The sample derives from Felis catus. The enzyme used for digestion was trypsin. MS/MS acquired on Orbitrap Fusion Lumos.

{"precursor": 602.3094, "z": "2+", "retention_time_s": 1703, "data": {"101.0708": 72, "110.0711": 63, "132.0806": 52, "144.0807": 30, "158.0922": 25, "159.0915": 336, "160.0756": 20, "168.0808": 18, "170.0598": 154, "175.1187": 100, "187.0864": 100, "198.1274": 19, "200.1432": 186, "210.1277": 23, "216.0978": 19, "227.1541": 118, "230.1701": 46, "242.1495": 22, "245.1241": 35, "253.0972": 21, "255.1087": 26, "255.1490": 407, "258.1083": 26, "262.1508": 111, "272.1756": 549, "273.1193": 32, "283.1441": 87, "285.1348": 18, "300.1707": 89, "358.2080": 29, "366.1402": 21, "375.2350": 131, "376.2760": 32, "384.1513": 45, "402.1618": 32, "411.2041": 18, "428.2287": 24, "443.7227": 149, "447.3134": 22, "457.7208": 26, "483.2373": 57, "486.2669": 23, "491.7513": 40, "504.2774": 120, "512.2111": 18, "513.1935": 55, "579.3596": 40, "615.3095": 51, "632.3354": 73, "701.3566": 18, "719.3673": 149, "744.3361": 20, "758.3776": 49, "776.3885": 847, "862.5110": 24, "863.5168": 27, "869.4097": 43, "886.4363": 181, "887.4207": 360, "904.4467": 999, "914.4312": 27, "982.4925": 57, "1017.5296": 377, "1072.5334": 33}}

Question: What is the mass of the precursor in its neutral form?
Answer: Taking the proton mass 1.00728 off the m/z and then multiplying by 2 gives 1202.604 Da.

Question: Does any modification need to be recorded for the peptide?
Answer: The answer is no.

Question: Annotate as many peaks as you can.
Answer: y1 = 175.1187 | y2 = 262.1508 | y3 = 375.2350 | y4 = 504.2774 | y5 = 632.3354 | y6 = 719.3673 | y7 = 776.3885 | y8 = 904.4467 | y9 = 1017.5296 | b2 = 300.1707 | b3 = 428.2287 | y1-NH3 = 158.0922 | y2-NH3 = 245.1241 | y3-NH3 = 358.2080 | y4-H2O = 486.2669 | y5-NH3 = 615.3095 | y6-H2O = 701.3566 | y7-H2O = 758.3776 | y8-H2O = 886.4363 | y8-NH3 = 887.4207 | y8-H2O²⁺ = 443.7227 | b3-NH3 = 411.2041 | a2 = 272.1756 | int SQ = 216.0978 | int LQ = 242.1495 | int QGS-H2O = 255.1087 | int QE = 258.1083 | int QGS = 273.1193 | int GSQE = 402.1618 | Imm-Q = 101.0708 | Imm-W = 159.0915

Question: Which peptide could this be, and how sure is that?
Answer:
1. WLQGSQELSR - confident

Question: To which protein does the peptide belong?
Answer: IgA constant region (A0A291NGR8), residues 296 to 305; number of other genes with the same peptide: 21.

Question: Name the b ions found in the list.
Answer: b2 and b3.

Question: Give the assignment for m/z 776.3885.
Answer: It is y7 at m/z 776.3885: the last 7 residues (GSQELSR), charge 1+.

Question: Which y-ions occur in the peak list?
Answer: y1, y2, y3, y4, y5, y6, y7, y8 and y9.